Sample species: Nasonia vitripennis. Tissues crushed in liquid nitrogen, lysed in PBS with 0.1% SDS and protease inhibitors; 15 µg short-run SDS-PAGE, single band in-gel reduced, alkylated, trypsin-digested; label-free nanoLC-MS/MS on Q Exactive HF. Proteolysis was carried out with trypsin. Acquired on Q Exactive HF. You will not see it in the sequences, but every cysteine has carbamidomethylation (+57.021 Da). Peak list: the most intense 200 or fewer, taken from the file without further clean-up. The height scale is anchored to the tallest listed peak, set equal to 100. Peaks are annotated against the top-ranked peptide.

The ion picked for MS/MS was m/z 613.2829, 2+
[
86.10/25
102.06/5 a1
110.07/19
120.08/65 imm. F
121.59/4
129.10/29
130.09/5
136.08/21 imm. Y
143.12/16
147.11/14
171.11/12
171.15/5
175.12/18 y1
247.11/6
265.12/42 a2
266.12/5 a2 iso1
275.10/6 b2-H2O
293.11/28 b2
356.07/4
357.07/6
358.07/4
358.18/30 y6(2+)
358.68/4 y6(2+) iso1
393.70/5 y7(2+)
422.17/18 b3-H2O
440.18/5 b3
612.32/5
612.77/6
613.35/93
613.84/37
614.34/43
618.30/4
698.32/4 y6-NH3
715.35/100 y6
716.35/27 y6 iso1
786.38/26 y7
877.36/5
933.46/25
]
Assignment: EYFAPNQSNR
Chance of being right: 99%
Modifications: none; Formula: C53H76N16O18; Calculated mass: 1224.5523 Da; Explained intensity: 53%; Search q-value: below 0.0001; Source protein: Transferrin (A0A7M7LIW8); Position in protein: 248-257; Organism: Nasonia vitripennis; Measured neutral mass: 1224.551 Da